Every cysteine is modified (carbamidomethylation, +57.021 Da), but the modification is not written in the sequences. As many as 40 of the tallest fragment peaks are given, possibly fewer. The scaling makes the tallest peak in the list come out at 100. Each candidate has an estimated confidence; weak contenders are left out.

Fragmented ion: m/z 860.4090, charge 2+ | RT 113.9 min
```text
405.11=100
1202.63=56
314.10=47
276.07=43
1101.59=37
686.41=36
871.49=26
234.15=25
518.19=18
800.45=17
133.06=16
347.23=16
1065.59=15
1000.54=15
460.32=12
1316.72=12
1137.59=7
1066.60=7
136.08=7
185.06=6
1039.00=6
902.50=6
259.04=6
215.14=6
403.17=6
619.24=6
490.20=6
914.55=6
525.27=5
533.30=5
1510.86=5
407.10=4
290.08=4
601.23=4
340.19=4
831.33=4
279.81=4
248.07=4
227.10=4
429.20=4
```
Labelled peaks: {"int IT": 215.14, "int PE": 227.10, "y_2": 234.15, "a_2": 248.07, "b_2": 276.07, "int CE": 290.08, "int PEL": 340.19, "y_3": 347.23, "int CEI": 403.17, "b_3": 405.11, "y_4": 460.32, "a_4": 490.20, "b_4": 518.19, "b_5-H2O": 601.23, "b_5": 619.24, "y_6": 686.41, "y_7": 800.45, "y_8": 871.49, "y_9": 1000.54, "y_10": 1101.59, "y_11": 1202.63}
Candidates, best first:
1) DCEITTEANPELISK - confident, 99%
Modifications: only the fixed ones
Elemental formula: C71H118N18O29S
Mass error: +0.1 ppm
Explained intensity: 72%
Neutral mass: 1718.803 Da
Peptide ends: one end was not made by the enzyme

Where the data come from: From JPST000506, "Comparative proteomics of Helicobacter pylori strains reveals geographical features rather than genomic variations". The sample: organism: Helicobacter pylori. Protease: trypsin.